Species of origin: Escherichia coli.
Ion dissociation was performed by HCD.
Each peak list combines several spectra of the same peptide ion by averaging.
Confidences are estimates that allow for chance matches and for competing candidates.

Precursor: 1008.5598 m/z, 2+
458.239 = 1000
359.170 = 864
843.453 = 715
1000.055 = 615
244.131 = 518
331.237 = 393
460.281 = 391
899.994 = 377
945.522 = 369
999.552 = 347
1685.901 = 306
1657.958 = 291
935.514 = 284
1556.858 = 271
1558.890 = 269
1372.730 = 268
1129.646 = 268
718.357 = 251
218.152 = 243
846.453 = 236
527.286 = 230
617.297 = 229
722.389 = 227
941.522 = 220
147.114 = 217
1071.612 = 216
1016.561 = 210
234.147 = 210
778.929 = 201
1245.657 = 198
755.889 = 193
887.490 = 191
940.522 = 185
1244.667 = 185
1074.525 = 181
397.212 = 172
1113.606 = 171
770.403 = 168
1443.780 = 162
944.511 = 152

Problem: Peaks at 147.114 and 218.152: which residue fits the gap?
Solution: The gap is 71.038, which matches alanine (A), residue mass 71.037.

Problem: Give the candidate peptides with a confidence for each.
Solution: RSDVPYKVAINEAIELAK, very high, 99%

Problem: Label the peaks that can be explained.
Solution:
147.114 y1
218.152 y2
331.237 y3
460.281 y4
887.490 y8
1071.612 y10
1558.890 y14
1657.958 y15
359.170 b3
458.239 b4
718.357 b6
846.453 b7
945.522 b8
1016.561 b9
1129.646 b10
1372.730 b12
1443.780 b13
722.389 b13^2+
1556.858 b14
778.929 b14^2+
1685.901 b15
843.453 b15^2+
899.994 b16^2+
935.514 b17^2+
1000.055 precursor-NH3^2+

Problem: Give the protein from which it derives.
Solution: Transcription antitermination protein NusB (nusB, P0A780), residues 95 to 112.

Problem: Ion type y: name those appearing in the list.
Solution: y1, y2, y3, y4, y8, y10, y14 and y15.

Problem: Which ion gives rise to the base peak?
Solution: m/z 458.239: b4, the first 4 residues (RSDV), charge 1+.